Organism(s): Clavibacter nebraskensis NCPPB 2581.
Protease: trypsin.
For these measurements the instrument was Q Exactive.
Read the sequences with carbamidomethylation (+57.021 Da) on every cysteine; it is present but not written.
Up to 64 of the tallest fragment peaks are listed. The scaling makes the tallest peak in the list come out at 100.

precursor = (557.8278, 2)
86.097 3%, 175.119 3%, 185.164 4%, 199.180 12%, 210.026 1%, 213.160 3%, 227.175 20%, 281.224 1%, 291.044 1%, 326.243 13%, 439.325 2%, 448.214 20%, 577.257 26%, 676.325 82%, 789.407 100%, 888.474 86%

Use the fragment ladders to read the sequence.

Precursor neutral mass is 1113.641 Da (m/z 557.8278, charge state 2+).

y series, read from the C-terminus, beginning at water plus a proton (19.018):
y1 175.119: +156.101 = R
y(n) 448.214: +273.095 = a gap that could be C(+57.02) + L/I, or S + W
y(n) 577.257: +129.043 = E
y(n) 676.325: +99.068 = V
y(n) 789.407: +113.082 = L/I
y(n) 888.474: +99.067 = V
Last y ion to whole peptide (MH+): 226.17 = tentatively L/I + L/I

b series read N-terminus first; origin at a proton (1.007):
b2 227.175: +226.168 = tentatively L/I + L/I
b3 326.243: +99.068 = V
b4 439.325: +113.082 = L/I

Combined: <gap 226.168>VLVE<gap 273.095>R. These steps give only the mass of each gap. L stands for leucine or isoleucine, which have the same mass.

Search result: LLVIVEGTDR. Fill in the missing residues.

LL accounts for the 226.168 gap (calc. 226.168).
GTD accounts for the 273.095 gap (calc. 273.096).
Calculated mass 1113.639 Da; observed 1113.641 Da.

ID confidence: high
Fragment assignments: 175.119 y1 +R, 448.214 y4 +GTD, 577.257 y5 +E, 676.325 y6 +V, 789.407 y7 +I, 888.474 y8 +V, 227.175 b2 +LL, 326.243 b3 +V, 439.325 b4 +I, 199.180 a2, 185.164 internal LV-CO, 213.160 internal LV, 86.097 imm L/I